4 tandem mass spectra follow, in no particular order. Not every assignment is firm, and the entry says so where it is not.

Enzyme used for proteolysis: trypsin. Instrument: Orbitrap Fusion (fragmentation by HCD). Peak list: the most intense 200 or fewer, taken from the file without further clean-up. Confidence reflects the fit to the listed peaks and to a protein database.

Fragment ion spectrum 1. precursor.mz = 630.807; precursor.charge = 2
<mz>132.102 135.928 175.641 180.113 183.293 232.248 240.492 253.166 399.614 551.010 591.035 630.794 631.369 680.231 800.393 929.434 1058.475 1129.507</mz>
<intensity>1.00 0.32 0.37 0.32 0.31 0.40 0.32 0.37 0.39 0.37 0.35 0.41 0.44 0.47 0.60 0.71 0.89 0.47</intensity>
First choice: IRTGEQDEEAI - probable
Matched peaks: 132.10 y1, 253.17 b2-NH3, 800.39 b7, 929.43 b8, 1058.48 b9, 1129.51 b10

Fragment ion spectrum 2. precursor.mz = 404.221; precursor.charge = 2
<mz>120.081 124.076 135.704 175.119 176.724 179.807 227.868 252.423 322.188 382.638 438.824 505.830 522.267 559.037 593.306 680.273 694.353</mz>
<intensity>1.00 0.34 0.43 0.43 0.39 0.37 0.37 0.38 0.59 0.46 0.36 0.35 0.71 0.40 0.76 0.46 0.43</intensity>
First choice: LTAAEFR - secure
Matched peaks: 120.08 imm(F), 175.12 y1, 322.19 y2, 522.27 y4, 593.31 y5, 694.35 y6

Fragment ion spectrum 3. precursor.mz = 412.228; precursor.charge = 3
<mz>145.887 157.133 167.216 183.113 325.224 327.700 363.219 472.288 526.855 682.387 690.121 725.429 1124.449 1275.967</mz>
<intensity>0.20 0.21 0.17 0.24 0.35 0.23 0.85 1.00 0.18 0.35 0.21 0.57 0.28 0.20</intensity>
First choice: unassigned

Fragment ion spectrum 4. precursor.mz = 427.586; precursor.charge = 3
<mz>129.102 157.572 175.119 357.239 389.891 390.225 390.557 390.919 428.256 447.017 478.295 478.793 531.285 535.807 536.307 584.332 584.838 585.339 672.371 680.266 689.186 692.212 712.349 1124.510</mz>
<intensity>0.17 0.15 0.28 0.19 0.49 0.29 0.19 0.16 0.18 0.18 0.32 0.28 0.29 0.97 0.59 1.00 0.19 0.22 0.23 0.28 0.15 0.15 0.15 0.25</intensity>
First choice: LPDQNIAVVRR - probable
Matched peaks: 175.12 y1, 357.24 y6 2+, 389.89 y10 3+, 390.23 y10 3+ isotope, 390.56 y10 3+ 2nd isotope, 478.30 y8 2+, 478.79 y8 2+ isotope, 535.81 y9 2+, 536.31 y9 2+ isotope, 584.33 y10 2+, 584.84 y10 2+ isotope, 585.34 y10 2+ 2nd isotope